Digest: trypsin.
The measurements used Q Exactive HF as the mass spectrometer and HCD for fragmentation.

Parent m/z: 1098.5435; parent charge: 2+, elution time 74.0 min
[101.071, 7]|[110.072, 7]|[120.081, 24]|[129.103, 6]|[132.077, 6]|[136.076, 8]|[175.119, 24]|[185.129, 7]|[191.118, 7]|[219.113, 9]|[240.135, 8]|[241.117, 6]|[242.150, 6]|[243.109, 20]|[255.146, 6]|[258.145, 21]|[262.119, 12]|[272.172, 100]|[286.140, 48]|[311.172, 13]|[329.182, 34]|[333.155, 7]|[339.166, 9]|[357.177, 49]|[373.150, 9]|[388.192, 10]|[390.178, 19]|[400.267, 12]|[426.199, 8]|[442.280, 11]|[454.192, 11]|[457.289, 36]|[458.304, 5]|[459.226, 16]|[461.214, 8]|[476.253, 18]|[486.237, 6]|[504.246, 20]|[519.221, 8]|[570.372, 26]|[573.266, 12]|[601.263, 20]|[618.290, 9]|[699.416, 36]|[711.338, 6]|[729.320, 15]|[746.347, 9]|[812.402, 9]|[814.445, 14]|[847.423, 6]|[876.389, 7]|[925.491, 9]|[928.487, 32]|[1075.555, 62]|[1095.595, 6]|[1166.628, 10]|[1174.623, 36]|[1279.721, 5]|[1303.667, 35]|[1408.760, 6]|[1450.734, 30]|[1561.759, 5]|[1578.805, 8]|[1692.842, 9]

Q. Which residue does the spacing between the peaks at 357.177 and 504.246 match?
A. The residue mass of phenylalanine (F) is 147.068, which matches the gap of 147.069.

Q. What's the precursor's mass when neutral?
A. The m/z less the proton mass (1.00728), all multiplied by 2, is 2195.072 Da.

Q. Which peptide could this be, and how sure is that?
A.
1. N(+0.98)GLAFNQFEVFNDELGKPR	probable, 95%

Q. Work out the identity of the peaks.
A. 272.172 is y(2)+; 1075.555 is y(9)+; 357.177 is b(4)+; 286.140 is b(3)+; 699.416 is y(6)+; 457.289 is y(4)+; 1174.623 is y(10)+; 1303.667 is y(11)+; 329.182 is a(4)+; 928.487 is y(8)+; 1450.734 is y(12)+; 570.372 is y(5)+; 175.119 is y(1)+; 120.081 is Imm-F; 258.145 is a(3)+; 243.109 is internal NQ; 601.263 is b(6)-NH3+; 504.246 is b(5)+; 390.178 is internal FNQ; 476.253 is a(5)+; 729.320 is b(7)-NH3+; 814.445 is y(7)+; 262.119 is internal FN; 400.267 is y(3)+; 746.347 is b(7)+; 339.166 is b(4)-H2O+; 1692.842 is y(14)+; 219.113 is internal AF; 618.290 is b(6)+; 1578.805 is y(13)+; 519.221 is internal NQFE; 461.214 is internal AFNQ; 191.118 is internal AF-CO; 333.155 is internal AFN; 876.389 is b(8)-NH3+; 185.129 is internal LA; 101.071 is Imm-Q; 486.237 is b(5)-H2O+; 255.146 is y(2)-NH3+; 242.150 is internal GLA; 1561.759 is y(13)-NH3+

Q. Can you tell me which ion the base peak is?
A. mz=272.172; ion=y(2)+; description=the last 2 residues (PR), charge 1+

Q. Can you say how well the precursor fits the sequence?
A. By calculation the m/z is 1098.5396, which means an error of +3.5 ppm.

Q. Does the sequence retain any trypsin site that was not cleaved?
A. Zero.

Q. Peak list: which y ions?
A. y1, y2, y3, y4, y5, y6, y7, y8, y9, y10, y11, y12, y13 and y14.